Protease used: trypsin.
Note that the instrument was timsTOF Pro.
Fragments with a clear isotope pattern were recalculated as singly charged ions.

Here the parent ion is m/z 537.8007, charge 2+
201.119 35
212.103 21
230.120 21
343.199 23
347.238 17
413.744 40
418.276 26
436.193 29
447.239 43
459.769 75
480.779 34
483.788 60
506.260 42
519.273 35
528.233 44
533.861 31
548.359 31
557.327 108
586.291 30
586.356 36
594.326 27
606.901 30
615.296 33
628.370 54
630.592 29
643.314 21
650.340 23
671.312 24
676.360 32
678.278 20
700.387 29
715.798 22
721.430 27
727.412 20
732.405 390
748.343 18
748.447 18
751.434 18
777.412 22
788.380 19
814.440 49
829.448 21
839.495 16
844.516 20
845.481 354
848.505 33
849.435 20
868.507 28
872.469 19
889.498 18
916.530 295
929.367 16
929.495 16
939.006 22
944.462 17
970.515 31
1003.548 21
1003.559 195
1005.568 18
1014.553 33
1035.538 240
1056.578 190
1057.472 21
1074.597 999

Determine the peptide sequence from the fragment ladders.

The neutral mass calculated from the precursor m/z 537.8007 and charge 2+ is 1073.587 Da.

y ions: C-terminus first, starting mass water plus a proton (19.018):
y(n) 447.239: +428.221 = an open gap
y(n) 732.405: +285.166 = a mass that would fit V + W
y(n) 845.481: +113.076 = L/I
y(n) 916.530: +71.049 = A
y(n) 1003.559: +87.029 = S
Delta (MH+ - last y): 71.04 = A

Start at 1.007 (a proton) and follow the b series from the N-terminus:
b(n) 343.199: +342.192 = a mass that would fit R + W
b(n) 557.327: +214.128 = a mass that would fit L/I + T
b(n) 628.370: +71.043 = A
b(n) 814.440: +186.070 = W
Interval from the last b ion to the full peptide (MH+ less H2O): 242.14 = a mass that would fit E + L/I, or K + N

Together the steps give ASAL[214.128 Da]AW[242.14 Da], with each open stretch written as its mass. L stands for leucine or isoleucine, which have the same mass.

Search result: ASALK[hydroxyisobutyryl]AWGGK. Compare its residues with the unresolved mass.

Gap 214.128 -> K[hydroxyisobutyryl] (214.132)
Gap 242.14 -> GGK (242.138)
Peptide mass: 1073.587 Da (calculated).

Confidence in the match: probable
Annotation: 212.10 b3-H2O, 343.20 b4, 447.24 y4, 557.33 b5, 628.37 b6, 732.41 y6, 814.44 b7, 845.48 y7, 916.53 y8, 1003.56 y9, 1074.60 precursor